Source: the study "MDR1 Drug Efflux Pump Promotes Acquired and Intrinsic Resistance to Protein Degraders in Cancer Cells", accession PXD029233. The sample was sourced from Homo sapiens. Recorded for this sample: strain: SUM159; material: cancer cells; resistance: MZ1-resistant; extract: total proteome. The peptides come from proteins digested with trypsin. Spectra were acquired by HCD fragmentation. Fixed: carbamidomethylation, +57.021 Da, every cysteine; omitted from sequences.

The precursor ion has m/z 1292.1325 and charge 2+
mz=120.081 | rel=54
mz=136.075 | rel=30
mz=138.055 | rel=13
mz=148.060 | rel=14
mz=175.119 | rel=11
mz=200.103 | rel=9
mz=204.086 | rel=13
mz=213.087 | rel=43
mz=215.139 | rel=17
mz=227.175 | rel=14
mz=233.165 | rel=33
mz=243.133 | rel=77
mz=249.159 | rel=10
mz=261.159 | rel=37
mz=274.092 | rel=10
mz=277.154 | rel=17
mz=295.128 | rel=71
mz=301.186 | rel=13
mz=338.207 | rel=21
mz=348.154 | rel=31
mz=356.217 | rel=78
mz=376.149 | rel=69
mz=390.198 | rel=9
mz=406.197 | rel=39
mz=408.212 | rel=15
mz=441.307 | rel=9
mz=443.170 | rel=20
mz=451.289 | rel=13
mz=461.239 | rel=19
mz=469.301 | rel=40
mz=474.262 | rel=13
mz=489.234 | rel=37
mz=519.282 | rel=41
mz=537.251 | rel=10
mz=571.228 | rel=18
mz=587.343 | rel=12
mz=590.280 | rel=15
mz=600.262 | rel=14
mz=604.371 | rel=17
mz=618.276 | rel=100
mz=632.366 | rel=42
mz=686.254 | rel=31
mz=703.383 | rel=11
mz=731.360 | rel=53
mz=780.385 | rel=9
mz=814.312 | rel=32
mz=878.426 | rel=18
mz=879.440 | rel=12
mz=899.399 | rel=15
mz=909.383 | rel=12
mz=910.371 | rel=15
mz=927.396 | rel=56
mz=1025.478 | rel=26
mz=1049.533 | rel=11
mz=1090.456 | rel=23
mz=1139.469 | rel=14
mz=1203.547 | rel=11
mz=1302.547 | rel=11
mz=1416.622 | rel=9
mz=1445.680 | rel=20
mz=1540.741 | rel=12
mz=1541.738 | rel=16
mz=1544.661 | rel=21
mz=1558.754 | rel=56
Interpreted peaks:
148.060  y1
295.128  y2
408.212  y3
537.251  y4
1025.478  y8
243.133  b2
356.217  b3
469.301  b4
632.366  b5
1445.680  b12
1558.754  b13
390.198  y3-H2O
338.207  b3-H2O
451.289  b4-H2O
1540.741  b13-H2O
1541.738  b13-NH3
215.139  a2
441.307  a4
604.371  a5
376.149  internal PDY
406.197  internal YLE
443.170  internal PCGQ
489.234  internal LPDY
519.282  internal YLEL
571.228  internal PCGQQ
618.276  internal PDYLE
686.254  internal PCGQQD
731.360  internal PDYLEL
120.081  immonium F
136.075  immonium Y
Peptide candidates:
  ELLLYPCGQQDQLPDYLELFE	0.90
Mods: only the fixed ones | Chemical formula: C118H175N25O38S | Theoretical neutral mass: 2582.2251 Da | Mass error: +9.8 ppm | Bonds covered: 10 of 20 | Source protein: SH2 domain-containing protein 4A (SH2D4A, Q9H788) | Observed mass: 2582.250 Da | Order taken from the database: E1-L2, P6-Q12, P14-L17